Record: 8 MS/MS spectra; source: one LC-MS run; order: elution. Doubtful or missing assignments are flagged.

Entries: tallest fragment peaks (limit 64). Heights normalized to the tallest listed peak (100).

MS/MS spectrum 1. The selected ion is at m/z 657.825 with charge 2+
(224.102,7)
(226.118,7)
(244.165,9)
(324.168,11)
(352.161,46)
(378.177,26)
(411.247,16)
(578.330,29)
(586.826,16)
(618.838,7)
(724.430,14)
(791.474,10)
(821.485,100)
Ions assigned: 226.12: int(PGA); 244.17: y2; 411.25: y8^2; 578.33: int(PPPASK); 724.43: y7; 821.49: y8
Possible peptides:
* TS(ph)PGAPPPASKPK (0.70)
* T(ph)SPGAPPPASKPK (0.20)

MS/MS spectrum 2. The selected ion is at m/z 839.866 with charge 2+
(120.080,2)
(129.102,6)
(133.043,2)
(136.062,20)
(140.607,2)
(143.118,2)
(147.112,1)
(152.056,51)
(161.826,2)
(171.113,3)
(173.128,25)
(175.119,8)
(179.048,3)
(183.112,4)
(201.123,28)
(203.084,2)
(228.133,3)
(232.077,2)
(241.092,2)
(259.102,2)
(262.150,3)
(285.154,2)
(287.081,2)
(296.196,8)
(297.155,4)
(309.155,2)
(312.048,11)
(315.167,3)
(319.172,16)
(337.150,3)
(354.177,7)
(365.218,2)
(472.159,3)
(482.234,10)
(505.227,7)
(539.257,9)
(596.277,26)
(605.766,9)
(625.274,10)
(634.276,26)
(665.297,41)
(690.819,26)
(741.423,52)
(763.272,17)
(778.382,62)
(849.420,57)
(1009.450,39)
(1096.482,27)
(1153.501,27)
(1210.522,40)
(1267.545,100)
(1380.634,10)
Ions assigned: 133.04: immonium C(cam); 143.12: int(IG-CO); 171.11: int(IG); 173.13: a2; 175.12: y1; 183.11: b2-H2O; 201.12: b2; 228.13: int(IGG); 232.08: int(C(cam)A); 259.10: int(GGGS); 262.15: y2; 285.15: int(IGGG); 296.20: b3-H2O; 315.17: int(SIGG); 319.17: y3; 482.23: y4; 505.23: y10-H3PO4^2; 539.26: y5; 596.28: y6; 605.77: y13-H3PO4^2; 634.28: y14-H3PO4^2; 665.30: y7-H3PO4; 690.82: y15-H3PO4^2; 763.27: y7; 778.38: y8-H3PO4; 849.42: y9-H3PO4; 1009.45: y10-H3PO4; 1096.48: y11-H3PO4; 1153.50: y12-H3PO4; 1210.52: y13-H3PO4; 1267.55: y14-H3PO4; 1380.63: y15-H3PO4
Possible peptides:
* ISIGGGSC(cam)AIS(ph)GGYGSR (0.99)
Monoisotopic mass: 1677.7182 Da

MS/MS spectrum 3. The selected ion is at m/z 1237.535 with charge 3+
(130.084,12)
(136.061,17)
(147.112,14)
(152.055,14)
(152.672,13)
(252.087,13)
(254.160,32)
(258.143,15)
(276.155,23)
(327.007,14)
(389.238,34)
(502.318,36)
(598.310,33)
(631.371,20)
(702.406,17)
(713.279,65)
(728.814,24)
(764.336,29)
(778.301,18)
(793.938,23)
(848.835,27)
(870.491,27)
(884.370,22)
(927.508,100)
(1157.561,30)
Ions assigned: 130.08: y1-NH3; 147.11: y1; 254.16: b2; 258.14: y2-H2O; 276.16: y2; 389.24: y3; 502.32: y4; 598.31: b5-H3PO4; 631.37: y5; 702.41: y6; 713.28: b12^2; 728.81: b13-H3PO4^2; 764.34: b14-H3PO4^2; 848.84: b15^2; 870.49: y8; 884.37: b16^2; 927.51: y9; 1157.56: y11
Possible peptides:
* RPQFS(ph)PTGDC(cam)QAEAAAAANGTGGEEDDGPAAELLEK (0.85)
Monoisotopic mass: 3709.5839 Da

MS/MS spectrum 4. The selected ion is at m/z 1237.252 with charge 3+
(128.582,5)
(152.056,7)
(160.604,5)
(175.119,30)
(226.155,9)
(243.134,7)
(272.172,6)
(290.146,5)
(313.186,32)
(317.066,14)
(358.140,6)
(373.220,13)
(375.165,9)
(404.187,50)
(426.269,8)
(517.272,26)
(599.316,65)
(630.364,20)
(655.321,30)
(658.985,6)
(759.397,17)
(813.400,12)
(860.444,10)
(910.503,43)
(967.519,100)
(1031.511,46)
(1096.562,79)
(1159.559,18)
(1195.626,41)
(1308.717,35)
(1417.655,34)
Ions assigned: 175.12: y1; 226.16: int(PK); 272.17: y2; 373.22: y3; 599.32: y5; 655.32: b6-H3PO4; 910.50: y8; 967.52: y9; 1096.56: y10; 1195.63: y11; 1308.72: y12
Possible peptides:
* SC(cam)LS(ph)PKPPQGQEQQGQEDEVVLVEGPTLPETPR (0.65)
* S(ph)C(cam)LSPKPPQGQEQQGQEDEVVLVEGPTLPETPR (0.20)

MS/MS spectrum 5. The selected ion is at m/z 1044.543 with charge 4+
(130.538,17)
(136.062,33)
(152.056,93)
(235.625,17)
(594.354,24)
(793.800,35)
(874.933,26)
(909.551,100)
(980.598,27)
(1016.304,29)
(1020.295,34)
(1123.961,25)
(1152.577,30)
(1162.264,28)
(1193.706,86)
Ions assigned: 594.35: b6; 874.93: b17^2; 909.55: y8; 980.60: y9; 1152.58: b22-H2O^2; 1162.26: y32^3; 1193.71: y11
Possible peptides:
* KPGTPLPPPATS(ph)PSSPRPLS(ph)PVPHVNNVVNAPLSINIPR (0.15)
* KPGTPLPPPATS(ph)PSS(ph)PRPLSPVPHVNNVVNAPLSINIPR (0.10)
* KPGTPLPPPATSPSS(ph)PRPLS(ph)PVPHVNNVVNAPLSINIPR (0.10)

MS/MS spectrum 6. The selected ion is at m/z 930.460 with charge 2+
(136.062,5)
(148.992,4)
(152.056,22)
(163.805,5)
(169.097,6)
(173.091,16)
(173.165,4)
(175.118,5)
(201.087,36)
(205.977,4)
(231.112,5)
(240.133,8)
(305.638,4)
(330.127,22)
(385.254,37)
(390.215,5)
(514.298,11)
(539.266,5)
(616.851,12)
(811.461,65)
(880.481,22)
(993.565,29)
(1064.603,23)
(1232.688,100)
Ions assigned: 169.10: int(PA); 173.09: a2; 175.12: y1; 201.09: b2; 240.13: int(PAA); 330.13: b3; 385.25: y3; 514.30: y4; 616.85: y12-H3PO4^2; 811.46: y7; 880.48: y8-H3PO4; 993.57: y9-H3PO4; 1064.60: y10-H3PO4; 1232.69: y12-H3PO4
Possible peptides:
* AEELSPAALS(ph)PSLEPIR (0.99)
Monoisotopic mass: 1858.9078 Da

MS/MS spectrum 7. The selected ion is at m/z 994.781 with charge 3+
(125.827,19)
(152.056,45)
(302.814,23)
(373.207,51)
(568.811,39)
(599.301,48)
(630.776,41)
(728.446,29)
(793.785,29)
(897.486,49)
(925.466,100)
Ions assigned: 373.21: y3; 599.30: y5; 630.78: y12^2; 925.47: y9
Possible peptides:
* EDS(ph)TLALAVGSESPLATPAS(ph)PSAAPEPEK (0.15)
* EDSTLALAVGSES(ph)PLATPAS(ph)PSAAPEPEK (0.15)
* EDST(ph)LALAVGSESPLATPAS(ph)PSAAPEPEK (0.10)
* EDSTLALAVGSESPLAT(ph)PAS(ph)PSAAPEPEK (0.05)

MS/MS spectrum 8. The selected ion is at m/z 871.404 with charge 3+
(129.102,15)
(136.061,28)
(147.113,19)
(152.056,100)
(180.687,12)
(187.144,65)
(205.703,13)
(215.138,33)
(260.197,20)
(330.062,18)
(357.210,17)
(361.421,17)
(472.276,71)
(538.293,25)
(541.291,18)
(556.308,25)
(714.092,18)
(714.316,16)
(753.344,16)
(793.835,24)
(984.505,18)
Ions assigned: 129.10: y1-H2O; 147.11: y1; 187.14: a2; 215.14: b2; 260.20: y2; 357.21: y3-H2O; 472.28: y4; 538.29: b6-H2O; 556.31: b6; 984.51: y9-H3PO4
Possible peptides:
* TLAGNVIADLSDSSADSENLS(ph)PDIK (0.85)
Monoisotopic mass: 2611.1902 Da

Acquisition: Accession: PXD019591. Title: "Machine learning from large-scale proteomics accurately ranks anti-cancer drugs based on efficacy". Sample from Homo sapiens. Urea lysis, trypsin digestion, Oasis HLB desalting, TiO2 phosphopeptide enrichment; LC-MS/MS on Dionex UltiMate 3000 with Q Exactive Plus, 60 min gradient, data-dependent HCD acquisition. Conditions of this sample: material: cancer cell line. Protease: trypsin. What were the spectra measured on? Q Exactive Plus.